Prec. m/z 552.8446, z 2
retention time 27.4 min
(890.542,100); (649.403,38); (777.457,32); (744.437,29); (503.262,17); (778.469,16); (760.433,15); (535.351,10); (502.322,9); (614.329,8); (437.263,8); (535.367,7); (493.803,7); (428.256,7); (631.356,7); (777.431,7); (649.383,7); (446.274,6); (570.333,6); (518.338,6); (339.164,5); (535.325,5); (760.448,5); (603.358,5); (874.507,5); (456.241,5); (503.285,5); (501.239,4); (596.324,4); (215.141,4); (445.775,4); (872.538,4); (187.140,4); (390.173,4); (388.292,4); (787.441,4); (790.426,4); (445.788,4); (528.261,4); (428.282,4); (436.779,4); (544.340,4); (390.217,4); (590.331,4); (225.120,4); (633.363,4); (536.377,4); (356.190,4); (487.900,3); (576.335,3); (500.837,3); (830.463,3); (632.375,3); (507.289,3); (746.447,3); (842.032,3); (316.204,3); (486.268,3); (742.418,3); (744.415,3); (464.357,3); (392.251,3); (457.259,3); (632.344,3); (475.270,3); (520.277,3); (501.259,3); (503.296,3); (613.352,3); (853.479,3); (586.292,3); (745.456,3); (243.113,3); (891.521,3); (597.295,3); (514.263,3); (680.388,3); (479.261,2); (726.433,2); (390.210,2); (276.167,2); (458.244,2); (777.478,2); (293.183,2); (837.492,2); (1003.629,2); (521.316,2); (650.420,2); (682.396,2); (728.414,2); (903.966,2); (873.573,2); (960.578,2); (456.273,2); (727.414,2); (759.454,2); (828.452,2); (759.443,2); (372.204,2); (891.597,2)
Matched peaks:
ion	m/z
y3	388.292
y4	535.367
y5	649.403
y6	777.457
y7	890.542
y7++	445.775
y8	1003.629
y8++	502.322
b2	215.141
b4	456.273
b5	570.333
y4-NH3	518.338
y5-NH3	632.375
y6-NH3	760.433
y7-NH3++	437.263
y8-NH3++	493.803
b7-NH3	828.452
internal-LQN	356.190
internal-LQNF	503.262
internal-NFKL	503.296
Peptide: TILQNFKLK - 0.99
PTMs: none
Error: +3.9 ppm
Share of listed intensity explained: 46%

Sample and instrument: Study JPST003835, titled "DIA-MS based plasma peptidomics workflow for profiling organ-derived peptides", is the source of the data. Sample source (organism): Mus musculus. Sample details: material: liver; extract: endogenous peptide extract. These are peptides measured without any protease digest. These spectra were measured on timsTOF HT.